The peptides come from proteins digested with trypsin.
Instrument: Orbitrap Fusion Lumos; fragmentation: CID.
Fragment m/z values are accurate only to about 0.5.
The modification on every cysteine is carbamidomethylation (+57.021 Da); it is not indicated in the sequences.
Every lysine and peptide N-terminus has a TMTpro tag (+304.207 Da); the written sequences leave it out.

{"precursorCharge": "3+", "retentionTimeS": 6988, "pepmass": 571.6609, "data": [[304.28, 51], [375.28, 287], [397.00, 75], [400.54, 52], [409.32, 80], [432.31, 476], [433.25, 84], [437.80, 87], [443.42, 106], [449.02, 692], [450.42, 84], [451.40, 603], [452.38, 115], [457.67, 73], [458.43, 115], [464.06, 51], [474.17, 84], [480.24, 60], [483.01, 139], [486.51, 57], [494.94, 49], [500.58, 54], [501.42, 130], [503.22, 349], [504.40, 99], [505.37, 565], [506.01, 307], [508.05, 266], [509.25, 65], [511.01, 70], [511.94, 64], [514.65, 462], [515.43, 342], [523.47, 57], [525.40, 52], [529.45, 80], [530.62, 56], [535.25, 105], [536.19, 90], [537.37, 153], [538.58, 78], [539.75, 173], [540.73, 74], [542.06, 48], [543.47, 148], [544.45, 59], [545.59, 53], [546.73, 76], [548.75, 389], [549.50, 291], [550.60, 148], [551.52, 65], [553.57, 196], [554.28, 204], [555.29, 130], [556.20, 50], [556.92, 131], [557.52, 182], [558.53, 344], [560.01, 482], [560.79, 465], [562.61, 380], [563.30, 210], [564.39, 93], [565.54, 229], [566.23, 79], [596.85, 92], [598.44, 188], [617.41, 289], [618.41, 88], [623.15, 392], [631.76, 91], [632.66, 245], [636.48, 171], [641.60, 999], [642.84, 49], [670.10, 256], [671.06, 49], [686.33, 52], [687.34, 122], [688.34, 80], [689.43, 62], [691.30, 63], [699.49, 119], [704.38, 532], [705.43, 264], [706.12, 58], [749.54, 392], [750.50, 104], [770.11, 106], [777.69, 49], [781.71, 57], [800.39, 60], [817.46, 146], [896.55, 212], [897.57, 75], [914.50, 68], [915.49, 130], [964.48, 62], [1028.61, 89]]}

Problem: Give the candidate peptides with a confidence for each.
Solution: AIFIFLSNAGAER - 99%

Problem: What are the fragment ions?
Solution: 304.28 = y2; 375.28 = y3; 409.32 = y8^2; 432.31 = y4; 433.25 = y4 13C; 483.01 = y9^2; 503.22 = y5; 504.40 = y5 13C; 505.37 = b6^2; 548.75 = b7^2; 617.41 = y6; 636.48 = b3; 641.60 = b9^2; 670.10 = b10^2; 686.33 = y7-18; 704.38 = y7; 749.54 = b4; 750.50 = b4 13C; 770.11 = b12^2; 817.46 = y8; 896.55 = b5; 897.57 = b5 13C; 964.48 = y9

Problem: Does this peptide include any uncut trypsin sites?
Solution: None were missed.